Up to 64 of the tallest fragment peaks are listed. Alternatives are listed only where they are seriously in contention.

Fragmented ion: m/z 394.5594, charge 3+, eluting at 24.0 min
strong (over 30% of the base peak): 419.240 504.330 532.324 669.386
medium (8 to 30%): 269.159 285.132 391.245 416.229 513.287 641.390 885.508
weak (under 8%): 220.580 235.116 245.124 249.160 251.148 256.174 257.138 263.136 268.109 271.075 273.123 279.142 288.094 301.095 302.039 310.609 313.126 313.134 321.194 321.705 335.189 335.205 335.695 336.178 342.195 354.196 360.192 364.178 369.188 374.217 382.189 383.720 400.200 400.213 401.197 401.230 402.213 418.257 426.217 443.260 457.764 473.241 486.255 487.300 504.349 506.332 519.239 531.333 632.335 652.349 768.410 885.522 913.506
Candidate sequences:
1) RVYIHPFHL, 0.99
Formula: C58H84N16O11
Monoisotopic mass: 1180.6505 Da
Mass error: +4.9 ppm
Share of listed intensity explained: 78%
Bonds covered: 6 of 8
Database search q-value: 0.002
Measured neutral mass: 1180.656 Da
Stretches of unproven order: R1-V2, H8-L9
Annotated peaks: b2 at 256.174, int FH-CO at 257.138, y2 at 269.159, int FH at 285.132, b5^2+ at 335.189, int HPF at 382.189, b6^2+ at 383.720, a3 at 391.245, b3-H2O at 401.230, b3-NH3 at 402.213, y3 at 416.229, b3 at 419.240, a4 at 504.330, y4 at 513.287, b4 at 532.324, a5 at 641.390, b5-NH3 at 652.349, b5 at 669.386, a7 at 885.508, b7 at 913.506

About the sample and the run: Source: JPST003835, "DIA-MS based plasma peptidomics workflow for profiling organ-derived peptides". The sample originates from Mus musculus. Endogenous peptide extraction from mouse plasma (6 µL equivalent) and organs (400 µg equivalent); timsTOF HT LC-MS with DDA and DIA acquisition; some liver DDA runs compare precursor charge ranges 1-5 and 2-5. Conditions of this sample: material: plasma; extract: endogenous peptide extract. Take into account that no protease digestion was applied to these peptides. Note that the instrument was timsTOF HT.